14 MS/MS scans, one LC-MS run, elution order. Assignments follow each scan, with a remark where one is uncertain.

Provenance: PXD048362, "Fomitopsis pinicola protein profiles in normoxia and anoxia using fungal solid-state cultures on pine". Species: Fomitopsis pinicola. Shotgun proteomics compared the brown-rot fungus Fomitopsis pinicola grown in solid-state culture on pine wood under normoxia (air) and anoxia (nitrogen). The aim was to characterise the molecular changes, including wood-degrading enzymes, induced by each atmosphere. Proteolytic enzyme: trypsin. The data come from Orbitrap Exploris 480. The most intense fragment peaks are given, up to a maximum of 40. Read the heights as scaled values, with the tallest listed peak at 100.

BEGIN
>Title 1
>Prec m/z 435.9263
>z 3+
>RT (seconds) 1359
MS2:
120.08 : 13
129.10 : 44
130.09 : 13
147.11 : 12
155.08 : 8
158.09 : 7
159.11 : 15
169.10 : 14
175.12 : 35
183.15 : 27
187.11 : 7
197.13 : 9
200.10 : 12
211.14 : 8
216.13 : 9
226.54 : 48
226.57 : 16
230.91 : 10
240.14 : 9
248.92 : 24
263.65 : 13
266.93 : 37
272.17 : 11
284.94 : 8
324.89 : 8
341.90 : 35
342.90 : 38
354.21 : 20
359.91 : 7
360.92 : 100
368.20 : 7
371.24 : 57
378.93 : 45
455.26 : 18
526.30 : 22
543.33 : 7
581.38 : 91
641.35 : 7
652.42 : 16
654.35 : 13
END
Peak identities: {"581.38": "y5", "371.24": "y3", "175.12": "y1", "526.30": "b6", "354.21": "y3-17", "455.26": "b5", "652.42": "y6", "263.65": "b6^2", "216.13": "b2", "240.14": "internal APA", "158.09": "y1-17"}
Peptide: SKAPAAQAPIPVR - 99%
Calculated mass: 1304.7565 Da
Share of listed intensity explained: 33%

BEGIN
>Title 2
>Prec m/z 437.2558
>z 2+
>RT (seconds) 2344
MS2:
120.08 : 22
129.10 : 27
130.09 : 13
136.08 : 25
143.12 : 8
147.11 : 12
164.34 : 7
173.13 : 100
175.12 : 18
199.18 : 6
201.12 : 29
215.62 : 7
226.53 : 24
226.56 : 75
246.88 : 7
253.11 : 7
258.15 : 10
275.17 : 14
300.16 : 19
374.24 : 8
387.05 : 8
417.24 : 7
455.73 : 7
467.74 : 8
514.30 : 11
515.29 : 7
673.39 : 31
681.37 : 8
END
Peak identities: {"173.13": "a2", "673.39": "y6", "201.12": "b2", "129.10": "y1-18", "300.16": "internal LAD", "275.17": "y2", "130.09": "y1-17", "147.11": "y1", "258.15": "y2-17", "374.24": "y3"}
Peptide: SLADIVQK - 95%
Calculated mass: 872.4967 Da
Share of listed intensity explained: 50%

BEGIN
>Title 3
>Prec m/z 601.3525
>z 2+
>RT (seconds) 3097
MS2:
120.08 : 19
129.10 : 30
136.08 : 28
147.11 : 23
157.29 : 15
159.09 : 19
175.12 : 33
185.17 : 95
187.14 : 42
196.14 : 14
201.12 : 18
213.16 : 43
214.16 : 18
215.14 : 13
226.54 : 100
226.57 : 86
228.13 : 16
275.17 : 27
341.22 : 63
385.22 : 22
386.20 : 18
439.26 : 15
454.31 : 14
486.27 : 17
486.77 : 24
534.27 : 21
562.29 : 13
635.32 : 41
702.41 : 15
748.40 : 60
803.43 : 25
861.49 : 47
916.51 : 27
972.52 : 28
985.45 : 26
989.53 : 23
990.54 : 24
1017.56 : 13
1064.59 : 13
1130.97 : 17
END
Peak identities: {"185.17": "a2", "341.22": "b3", "748.40": "y6", "861.49": "y7", "213.16": "b2", "187.14": "internal LT-28", "635.32": "y5", "129.10": "y1-18", "972.52": "y8-17", "275.17": "y2", "990.54": "y8 iso1", "486.77": "y8-17^2", "989.53": "y8", "147.11": "y1", "385.22": "y3-18", "534.27": "y4", "386.20": "y3-17", "486.27": "y8-18^2", "228.13": "internal VQ", "215.14": "internal LT"}
Peptide: IVQILTMQQK - 99%
Calculated mass: 1200.6900 Da
Share of listed intensity explained: 56%

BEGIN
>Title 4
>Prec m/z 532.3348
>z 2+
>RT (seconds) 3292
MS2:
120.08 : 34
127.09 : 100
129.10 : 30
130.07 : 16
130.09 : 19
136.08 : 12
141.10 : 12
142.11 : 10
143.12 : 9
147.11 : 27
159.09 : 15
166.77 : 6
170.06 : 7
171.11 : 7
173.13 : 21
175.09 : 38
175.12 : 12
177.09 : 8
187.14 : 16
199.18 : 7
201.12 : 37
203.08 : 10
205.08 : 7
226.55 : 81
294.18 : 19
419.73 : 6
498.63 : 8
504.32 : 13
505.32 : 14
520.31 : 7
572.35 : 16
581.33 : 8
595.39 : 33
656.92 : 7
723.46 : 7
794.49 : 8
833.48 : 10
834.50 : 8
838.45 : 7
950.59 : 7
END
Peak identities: {"595.39": "y5", "175.12": "y1", "143.12": "a2", "794.49": "y7", "171.11": "b2", "950.59": "y9", "723.46": "y6"}
Peptide: LGVAQPPLLR - 90%
Calculated mass: 1062.6550 Da
Share of listed intensity explained: 11%

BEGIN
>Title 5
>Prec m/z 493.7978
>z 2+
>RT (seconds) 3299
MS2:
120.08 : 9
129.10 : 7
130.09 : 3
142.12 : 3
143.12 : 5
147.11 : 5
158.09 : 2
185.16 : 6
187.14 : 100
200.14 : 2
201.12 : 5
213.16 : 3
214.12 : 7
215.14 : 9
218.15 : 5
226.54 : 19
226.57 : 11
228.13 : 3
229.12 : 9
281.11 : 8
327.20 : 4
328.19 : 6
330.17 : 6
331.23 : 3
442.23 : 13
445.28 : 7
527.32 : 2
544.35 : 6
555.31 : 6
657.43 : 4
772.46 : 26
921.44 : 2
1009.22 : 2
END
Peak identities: {"187.14": "a2", "772.46": "y7", "442.23": "internal DIVN", "229.12": "internal ID", "215.14": "b2", "445.28": "y4", "129.10": "y1-18", "214.12": "internal VN", "544.35": "y5", "330.17": "b3", "328.19": "internal DIV", "185.16": "internal IV-28", "218.15": "y2", "147.11": "y1", "201.12": "y2-17", "657.43": "y6", "327.20": "internal IVN", "331.23": "y3", "130.09": "y1-17", "228.13": "internal NI", "213.16": "internal IV", "527.32": "y5-17", "200.14": "y2-18"}
Peptide: TIDIVNIAK - 99%
Calculated mass: 985.5808 Da
Share of listed intensity explained: 78%

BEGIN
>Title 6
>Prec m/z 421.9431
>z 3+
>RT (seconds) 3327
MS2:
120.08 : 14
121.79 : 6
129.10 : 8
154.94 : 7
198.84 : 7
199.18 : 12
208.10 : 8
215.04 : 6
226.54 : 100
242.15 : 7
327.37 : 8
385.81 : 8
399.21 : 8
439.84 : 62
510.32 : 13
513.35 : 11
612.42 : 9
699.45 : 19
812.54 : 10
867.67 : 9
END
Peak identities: {"699.45": "y6", "510.32": "y9-18^2", "199.18": "a2", "513.35": "y4", "812.54": "y7", "612.42": "y5", "129.10": "y1-18"}
Peptide: ILQPLSVLRPK - 90%
Calculated mass: 1262.8074 Da
Share of listed intensity explained: 25%

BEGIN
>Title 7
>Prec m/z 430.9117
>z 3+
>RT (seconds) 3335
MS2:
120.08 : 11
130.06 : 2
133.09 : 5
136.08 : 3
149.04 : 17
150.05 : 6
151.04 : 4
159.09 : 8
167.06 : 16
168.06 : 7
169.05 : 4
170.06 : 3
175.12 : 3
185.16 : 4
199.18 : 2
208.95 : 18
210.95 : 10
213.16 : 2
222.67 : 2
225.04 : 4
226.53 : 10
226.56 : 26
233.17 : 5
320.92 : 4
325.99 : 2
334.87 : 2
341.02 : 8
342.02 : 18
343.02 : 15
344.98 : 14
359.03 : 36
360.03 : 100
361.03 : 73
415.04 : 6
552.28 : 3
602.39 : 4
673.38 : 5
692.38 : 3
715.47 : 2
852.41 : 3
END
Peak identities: {"120.08": "immonium F", "185.16": "a2", "602.39": "b5", "175.12": "y1", "852.41": "y6", "552.28": "y4", "136.08": "immonium Y", "213.16": "b2"}
Peptide: LVLIYHEFTR - 90%
Calculated mass: 1289.7132 Da
Share of listed intensity explained: 7%

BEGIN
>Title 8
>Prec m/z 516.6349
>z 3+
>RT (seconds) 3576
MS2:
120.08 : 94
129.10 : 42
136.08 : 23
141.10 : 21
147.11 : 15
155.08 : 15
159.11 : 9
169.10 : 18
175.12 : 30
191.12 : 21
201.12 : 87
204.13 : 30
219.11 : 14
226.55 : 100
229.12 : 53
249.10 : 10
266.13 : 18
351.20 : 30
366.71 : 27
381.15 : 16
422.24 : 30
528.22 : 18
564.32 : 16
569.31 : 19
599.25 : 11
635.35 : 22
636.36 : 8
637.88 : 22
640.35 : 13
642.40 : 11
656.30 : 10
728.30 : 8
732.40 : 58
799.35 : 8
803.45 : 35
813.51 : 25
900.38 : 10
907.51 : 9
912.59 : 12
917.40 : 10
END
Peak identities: {"175.12": "y1", "813.51": "y7", "637.88": "y12^2", "169.10": "b2-18", "912.59": "y8", "159.11": "a2"}
Peptide: VSSPGAHVALVEILR - 90%
Calculated mass: 1546.8831 Da
Share of listed intensity explained: 11%
Looks chimeric with: DIAPAFIER [z=2] - b2 229.12, y4 564.32, y5 635.35, y6 732.40, y7 803.45

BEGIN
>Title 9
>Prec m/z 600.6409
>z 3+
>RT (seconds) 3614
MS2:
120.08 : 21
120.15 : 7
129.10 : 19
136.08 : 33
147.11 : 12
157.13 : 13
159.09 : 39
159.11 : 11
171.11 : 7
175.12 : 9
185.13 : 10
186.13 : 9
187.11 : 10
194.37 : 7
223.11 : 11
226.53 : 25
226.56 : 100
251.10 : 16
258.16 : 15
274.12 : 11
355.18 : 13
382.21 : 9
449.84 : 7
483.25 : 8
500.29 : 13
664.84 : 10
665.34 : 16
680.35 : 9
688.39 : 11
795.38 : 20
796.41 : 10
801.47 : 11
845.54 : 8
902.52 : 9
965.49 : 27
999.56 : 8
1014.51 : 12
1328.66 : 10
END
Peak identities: {"159.09": "immonium W", "136.08": "immonium Y", "965.49": "y9", "795.38": "y7", "129.10": "y1-18", "355.18": "b3-18", "147.11": "y1", "159.11": "a2", "1328.66": "y12", "187.11": "b2", "664.84": "y12^2", "483.25": "y9^2"}
Peptide: VSWVSYLGLESHASHK - 90%
Calculated mass: 1798.9002 Da
Share of listed intensity explained: 36%

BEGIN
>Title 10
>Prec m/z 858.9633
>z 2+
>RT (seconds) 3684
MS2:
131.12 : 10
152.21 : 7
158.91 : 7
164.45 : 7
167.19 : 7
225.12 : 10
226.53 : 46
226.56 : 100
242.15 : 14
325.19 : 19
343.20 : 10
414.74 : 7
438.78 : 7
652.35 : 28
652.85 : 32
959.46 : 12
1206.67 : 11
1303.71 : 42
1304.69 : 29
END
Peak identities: {"1303.71": "y13", "652.85": "y13^2 iso1", "652.35": "y13^2", "325.19": "b3-18", "242.15": "b2", "343.20": "b3", "225.12": "b2-17"}
Peptide: LQTAPPGSYTGALDVVK - 60%; alternatively none of these - 40%

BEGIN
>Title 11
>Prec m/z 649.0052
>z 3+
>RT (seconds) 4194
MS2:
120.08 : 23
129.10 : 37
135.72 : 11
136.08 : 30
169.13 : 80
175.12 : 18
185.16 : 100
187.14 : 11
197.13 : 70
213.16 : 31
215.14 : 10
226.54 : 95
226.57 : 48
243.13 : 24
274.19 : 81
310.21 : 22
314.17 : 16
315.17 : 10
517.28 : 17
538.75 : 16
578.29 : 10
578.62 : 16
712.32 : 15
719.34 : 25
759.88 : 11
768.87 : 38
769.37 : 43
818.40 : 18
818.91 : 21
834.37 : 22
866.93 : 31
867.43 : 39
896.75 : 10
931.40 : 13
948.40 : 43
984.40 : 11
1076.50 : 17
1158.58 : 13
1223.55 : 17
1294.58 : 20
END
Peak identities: {"185.16": "a2", "274.19": "y2", "169.13": "internal PV-28", "197.13": "internal PV", "948.40": "y8", "769.37": "y13^2 iso1", "867.43": "y15^2 iso1", "768.87": "y13^2", "866.93": "y15^2", "213.16": "b2", "719.34": "y6", "243.13": "internal LE", "120.08": "immonium F", "310.21": "b3", "834.37": "y7", "1294.58": "y11", "175.12": "y1", "818.40": "y14^2", "1223.55": "y10", "1076.50": "y9", "517.28": "y4", "578.62": "y15^3 iso1", "314.17": "internal LEA", "538.75": "y9^2", "712.32": "y12^2", "759.88": "y13-18^2", "578.29": "y15^3", "215.14": "internal LE-28"}
Peptide: VLPVLEAFKNDSDQDVR - 99%
Calculated mass: 1943.9953 Da
Share of listed intensity explained: 74%

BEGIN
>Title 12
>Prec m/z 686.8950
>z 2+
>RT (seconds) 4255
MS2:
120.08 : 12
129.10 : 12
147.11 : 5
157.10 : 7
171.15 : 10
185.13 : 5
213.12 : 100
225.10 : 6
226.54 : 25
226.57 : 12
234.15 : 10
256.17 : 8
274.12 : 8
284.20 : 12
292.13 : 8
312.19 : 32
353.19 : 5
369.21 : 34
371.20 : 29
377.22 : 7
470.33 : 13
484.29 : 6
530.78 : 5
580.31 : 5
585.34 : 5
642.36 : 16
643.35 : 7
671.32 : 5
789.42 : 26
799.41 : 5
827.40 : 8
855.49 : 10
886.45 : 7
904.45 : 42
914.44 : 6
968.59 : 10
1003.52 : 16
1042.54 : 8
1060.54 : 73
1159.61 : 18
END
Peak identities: {"470.33": "y4", "120.08": "immonium F", "129.10": "y1-18", "855.49": "y8", "274.12": "b3-18", "292.13": "b3", "147.11": "y1"}
Peptide: FSGLIEQGAPLLK - 90%
Calculated mass: 1371.7762 Da
Share of listed intensity explained: 11%

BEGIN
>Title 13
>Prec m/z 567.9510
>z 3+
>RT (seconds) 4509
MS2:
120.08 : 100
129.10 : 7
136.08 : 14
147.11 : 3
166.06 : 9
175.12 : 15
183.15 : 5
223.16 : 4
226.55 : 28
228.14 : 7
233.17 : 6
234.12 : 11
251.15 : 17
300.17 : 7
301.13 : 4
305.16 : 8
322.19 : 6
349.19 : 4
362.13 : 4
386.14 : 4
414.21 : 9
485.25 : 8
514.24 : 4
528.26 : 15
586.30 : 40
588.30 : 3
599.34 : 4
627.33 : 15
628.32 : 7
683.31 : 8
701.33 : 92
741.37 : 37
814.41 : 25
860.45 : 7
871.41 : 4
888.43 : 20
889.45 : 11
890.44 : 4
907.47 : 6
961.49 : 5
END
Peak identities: {"120.08": "immonium F", "701.33": "y5", "586.30": "y4", "741.37": "b7", "814.41": "y6", "888.43": "b8", "251.15": "b2", "528.26": "b5", "627.33": "b6", "175.12": "y1", "136.08": "immonium Y", "414.21": "b3", "305.16": "y2-17", "683.31": "y5-18", "485.25": "y3", "860.45": "a8", "322.19": "y2", "961.49": "y7", "223.16": "a2", "301.13": "internal HY", "871.41": "b8-17"}
Peptide: IHYGGVNFIDTYFR - 99%
Calculated mass: 1700.8311 Da
Share of listed intensity explained: 77%

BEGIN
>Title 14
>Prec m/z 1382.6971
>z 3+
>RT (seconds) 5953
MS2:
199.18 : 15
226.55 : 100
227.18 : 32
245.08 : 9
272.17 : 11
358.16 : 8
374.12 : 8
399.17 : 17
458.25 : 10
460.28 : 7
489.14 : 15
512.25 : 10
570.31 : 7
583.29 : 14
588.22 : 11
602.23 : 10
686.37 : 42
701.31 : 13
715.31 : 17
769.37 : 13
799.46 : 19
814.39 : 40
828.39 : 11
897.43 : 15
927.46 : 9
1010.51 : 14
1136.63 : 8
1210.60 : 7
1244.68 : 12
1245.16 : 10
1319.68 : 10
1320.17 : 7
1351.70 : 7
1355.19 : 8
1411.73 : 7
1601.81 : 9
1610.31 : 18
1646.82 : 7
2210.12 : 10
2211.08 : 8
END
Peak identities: {"686.37": "y6", "814.39": "b7", "227.18": "b2", "799.46": "y7", "1610.31": "y27^2", "399.17": "internal PWD", "489.14": "internal DEED", "199.18": "a2", "583.29": "internal PWDLA", "769.37": "internal PWDLAW", "512.25": "internal DIPW", "2210.12": "y19", "1601.81": "y27-17^2", "927.46": "b8", "374.12": "internal DEE", "1136.63": "y10", "358.16": "internal EDI", "1210.60": "b10", "460.28": "y4", "570.31": "b5"}
Peptide: ILVDEEDIPWDLAWQITTNTFFFTNHTVLPEALEK - 90%
Calculated mass: 4145.0674 Da
Share of listed intensity explained: 51%